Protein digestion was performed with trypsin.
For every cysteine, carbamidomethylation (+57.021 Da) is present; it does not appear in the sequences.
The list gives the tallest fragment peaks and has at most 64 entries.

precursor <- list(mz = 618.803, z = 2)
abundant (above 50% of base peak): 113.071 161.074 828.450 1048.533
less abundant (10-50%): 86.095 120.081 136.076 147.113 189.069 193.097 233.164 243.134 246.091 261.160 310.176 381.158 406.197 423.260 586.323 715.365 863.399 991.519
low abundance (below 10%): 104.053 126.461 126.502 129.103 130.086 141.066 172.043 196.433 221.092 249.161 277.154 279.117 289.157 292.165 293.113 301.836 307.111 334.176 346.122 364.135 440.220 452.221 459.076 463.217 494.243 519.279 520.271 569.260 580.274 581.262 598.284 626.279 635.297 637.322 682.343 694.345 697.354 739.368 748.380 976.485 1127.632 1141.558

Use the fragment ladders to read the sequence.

The precursor's neutral mass is 1235.591 Da, given m/z 618.803 and charge 2+.

y ions: C-terminus first, starting mass water plus a proton (19.018):
y1 147.113: +128.095 = K
y2 310.176: +163.063 = Y
y3 423.260: +113.084 = L/I
y4 586.323: +163.063 = Y
y5 715.365: +129.042 = E
y6 828.450: +113.085 = L/I
y7 991.519: +163.069 = Y
y8 1048.533: +57.014 = G
What remains between the final y ion and the whole peptide (MH+)? 188.07 = a gap, perhaps G + M, or S + T

With a proton (1.007) as the starting point, the b ladder from the N-terminus reads:
b2 189.069: +188.062 = a gap, perhaps G + M, or S + T
b3 246.091: +57.022 = G

These singly charged ions give only part of the sequence: [188.062 Da]GYLEYLYK. Mass does not tell L from I, so L stands for either.

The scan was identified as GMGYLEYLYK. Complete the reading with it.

The gap of 188.062 is GM, calculated 188.062.
Whole peptide: calculated 1235.590 Da, measured 1235.591.

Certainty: 99%
Ion assignments:
161.074: a2
1048.533: y8
828.450: y6
189.069: b2
136.076: imm Y
310.176: y2
715.365: y5
586.323: y4
193.097: int GY-CO
406.197: int YLE
86.095: imm L/I
246.091: b3
423.260: y3
147.113: y1
991.519: y7
243.134: int LE
221.092: int GY
277.154: int YL
249.161: int YL-CO
129.103: y1-H2O
293.113: int EY
292.165: y2-H2O
334.176: int GYL
463.217: int GYLE
104.053: imm M
130.086: y1-NH3
569.260: int YLEY
697.354: y5-H2O
519.279: int LEYL
440.220: int YLY